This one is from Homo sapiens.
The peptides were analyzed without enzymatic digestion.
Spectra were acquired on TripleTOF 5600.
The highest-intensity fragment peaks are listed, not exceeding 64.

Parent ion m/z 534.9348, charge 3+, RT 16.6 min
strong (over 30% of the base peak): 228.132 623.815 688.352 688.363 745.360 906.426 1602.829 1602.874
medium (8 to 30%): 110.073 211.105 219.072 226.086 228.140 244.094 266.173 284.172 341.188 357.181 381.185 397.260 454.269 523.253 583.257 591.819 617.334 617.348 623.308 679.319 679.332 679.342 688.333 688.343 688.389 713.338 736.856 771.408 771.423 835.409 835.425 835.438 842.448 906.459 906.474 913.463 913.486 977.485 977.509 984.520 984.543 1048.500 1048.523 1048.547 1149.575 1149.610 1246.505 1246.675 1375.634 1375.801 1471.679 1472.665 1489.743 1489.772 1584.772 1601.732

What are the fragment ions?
{"623.815": "y12++", "745.360": "y14++", "228.132": "b2", "1149.575": "y11", "842.448": "y8-CH4SO", "357.181": "b3", "679.342": "b7-H2O", "1048.523": "y10", "688.333": "y13++", "688.389": "y6", "913.486": "y9-CH4SO", "977.485": "y9", "835.409": "y7", "906.459": "y8", "284.172": "y2", "617.334": "y5", "110.073": "imm H", "679.332": "y13-H2O++", "454.269": "y4", "211.105": "b2-NH3", "591.819": "y12-CH4SO++", "984.520": "y10-CH4SO", "397.260": "y3", "736.856": "y14-NH3++", "1472.665": "y14-NH3", "1471.679": "y14-H2O"}

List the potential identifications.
{"INEPTAAAM[+15.9949]AYGLHK": "99%"}

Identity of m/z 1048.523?
The m/z 1048.523 peak is y10, meaning the last 10 residues (AAAMAYGLHK), charge 1+.

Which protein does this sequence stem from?
Heat shock 70 kDa protein 13 (HSPA13, P48723), residues 201 to 215.

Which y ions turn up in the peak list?
y2, y3, y4, y5, y6, y7, y8, y9, y10, y11, y12, y13 and y14.

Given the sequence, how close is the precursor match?
m/z calculated: 534.9363. Resulting error: -2.9 ppm.